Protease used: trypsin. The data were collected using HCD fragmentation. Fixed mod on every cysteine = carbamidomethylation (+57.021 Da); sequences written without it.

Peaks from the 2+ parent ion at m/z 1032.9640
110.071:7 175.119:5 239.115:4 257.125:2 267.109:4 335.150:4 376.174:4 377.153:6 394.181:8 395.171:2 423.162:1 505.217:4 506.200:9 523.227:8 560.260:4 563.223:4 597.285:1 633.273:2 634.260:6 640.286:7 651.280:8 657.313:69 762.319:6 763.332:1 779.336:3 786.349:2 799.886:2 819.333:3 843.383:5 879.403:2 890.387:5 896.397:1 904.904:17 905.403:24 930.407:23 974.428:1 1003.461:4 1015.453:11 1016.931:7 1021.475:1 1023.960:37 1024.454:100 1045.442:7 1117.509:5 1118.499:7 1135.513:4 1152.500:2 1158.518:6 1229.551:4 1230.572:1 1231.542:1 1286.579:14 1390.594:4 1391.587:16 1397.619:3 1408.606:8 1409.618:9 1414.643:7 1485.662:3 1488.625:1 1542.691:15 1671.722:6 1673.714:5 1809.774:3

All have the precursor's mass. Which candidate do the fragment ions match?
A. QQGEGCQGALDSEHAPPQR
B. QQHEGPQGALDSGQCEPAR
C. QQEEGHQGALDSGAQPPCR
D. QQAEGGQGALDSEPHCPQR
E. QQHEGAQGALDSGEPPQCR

Select E (QQHEGAQGALDSGEPPQCR). Compare the matched b and y ions: 3 for A, 8 for B, 6 for C, 4 for D and 24 for E.

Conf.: 99%
Ion assignments:
110.07 → imm(H)
175.12 → y1
239.12 → b2-H2O
257.13 → b2
267.11 → internal HE
335.15 → y2
376.17 → b3-H2O
377.15 → b3-NH3
394.18 → b3
505.22 → b4-H2O
506.20 → b4-NH3
523.23 → b4
560.26 → y4
563.22 → b5-NH3
633.27 → b6-H2O
634.26 → b6-NH3
640.29 → b13++
651.28 → b6
657.31 → y5
762.32 → b7-NH3
763.33 → y15-NH3++
779.34 → b7
786.35 → y6
819.33 → b8-NH3
843.38 → y7
890.39 → b9-NH3
896.40 → y17-NH3++
904.90 → y17++
905.40 → y17++ 13C
930.41 → y8
1003.46 → b10-NH3
1023.96 → p-H2O++
1024.45 → p-NH3++
1045.44 → y9
1117.51 → b11-H2O
1118.50 → b11-NH3
1135.51 → b11
1158.52 → y10
1229.55 → y11
1286.58 → y12
1390.59 → b14-H2O
1391.59 → b14-NH3
1397.62 → y13-NH3
1408.61 → b14
1409.62 → b14 13C
1414.64 → y13
1485.66 → y14
1488.63 → b15-NH3
1542.69 → y15
1671.72 → y16